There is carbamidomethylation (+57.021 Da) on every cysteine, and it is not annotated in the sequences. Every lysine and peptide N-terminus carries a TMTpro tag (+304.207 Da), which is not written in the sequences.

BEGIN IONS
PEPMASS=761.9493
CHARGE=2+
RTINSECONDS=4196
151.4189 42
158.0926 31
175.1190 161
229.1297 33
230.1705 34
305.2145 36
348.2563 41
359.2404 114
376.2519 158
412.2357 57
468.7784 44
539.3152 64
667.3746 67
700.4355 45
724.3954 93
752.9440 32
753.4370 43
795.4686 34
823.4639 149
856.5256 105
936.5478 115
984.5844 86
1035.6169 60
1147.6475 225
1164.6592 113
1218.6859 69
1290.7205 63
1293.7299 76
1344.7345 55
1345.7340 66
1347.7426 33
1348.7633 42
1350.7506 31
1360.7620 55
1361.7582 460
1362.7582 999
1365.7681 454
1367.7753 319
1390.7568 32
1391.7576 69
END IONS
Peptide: AYQGVLVELAR
Confidence: 99%
Other candidates: -
Error: +0.1 ppm
Backbone bonds with an ion: 9 of 10
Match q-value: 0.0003
Taxon: Mus musculus
Neutral mass: 1521.884 Da
Peptide ends: one end was not made by the enzyme
Residues the ladder does not order: L9-A10
Annotated peaks: y(1)-NH3 = 158.0926; y(1) = 175.1190; y(2)-NH3 = 229.1297; intact tag = 305.2145; a(1) = 348.2563; y(3) = 359.2404; b(1) = 376.2519; b(2) = 539.3152; b(3) = 667.3746; y(6) = 700.4355; b(4) = 724.3954; precursor-H2O(2+) = 752.9440; precursor-NH3(2+) = 753.4370; a(5) = 795.4686; b(5) = 823.4639; y(8) = 856.5256; b(6) = 936.5478; y(9) = 984.5844; b(7) = 1035.6169; y(10) = 1147.6475; b(8) = 1164.6592

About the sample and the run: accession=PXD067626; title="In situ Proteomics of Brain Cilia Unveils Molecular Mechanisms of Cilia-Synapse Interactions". Source organism: Mus musculus. Conditions of this sample: extract: streptavidin-enriched biotinylated proteins; fraction: fraction 6. Proteins were digested with trypsin. Fragmentation used: HCD.